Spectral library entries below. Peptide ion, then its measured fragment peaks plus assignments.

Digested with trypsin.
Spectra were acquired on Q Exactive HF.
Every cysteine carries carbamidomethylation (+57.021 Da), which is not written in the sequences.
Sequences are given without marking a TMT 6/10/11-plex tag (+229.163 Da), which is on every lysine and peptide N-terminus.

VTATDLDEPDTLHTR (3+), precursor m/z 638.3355
102.056: 15.7 Imm-E
110.072: 11.9 Imm-H
112.088: 7.5 Imm-R-17
158.093: 11.2 y1-17
175.119: 39.3 y1
176.160: 4.4
185.093: 6.7 internal-PD-28
187.145: 4.5
188.160: 6.2
201.124: 8.3 internal-DL-28
213.088: 8.1 internal-PD
217.083: 6.7 internal-TD
229.119: 8.0 internal-DL
230.171: 100.0 tag ion
245.078: 5.8 internal-DE
245.126: 7.1
262.152: 20.5
276.167: 11.2 y2
288.204: 9.4
292.685: 7.1
301.245: 5.9 a1
314.135: 5.4 internal-PDT
315.260: 16.9
329.240: 14.9 b1
342.142: 4.9
343.255: 22.2
359.168: 8.9
376.276: 5.8
396.200: 5.2 y3-17
400.276: 7.4
413.227: 16.0 y3
420.224: 10.3 y7^2
430.288: 25.1 b2
489.324: 6.4
499.309: 6.4
501.325: 17.0 b3
513.361: 4.5
517.320: 19.4
526.311: 6.9 y4
602.375: 9.9 b4
615.853: 4.4
627.359: 27.3 y5
628.862: 10.0
657.412: 4.4
674.391: 4.4
685.410: 14.1
699.388: 4.4 b5-18
717.400: 63.7 b5
742.383: 18.8 y6
758.412: 11.9
768.448: 6.8
786.458: 18.1
830.485: 6.0 b6
839.439: 37.1 y7
845.449: 7.7
899.536: 4.3
932.482: 25.7
945.512: 24.1 b7
1014.573: 4.3
1045.567: 7.7
1100.597: 5.8
1116.600: 10.9
1117.601: 32.8
1118.605: 33.9
Assignment confidence: very strong, 99%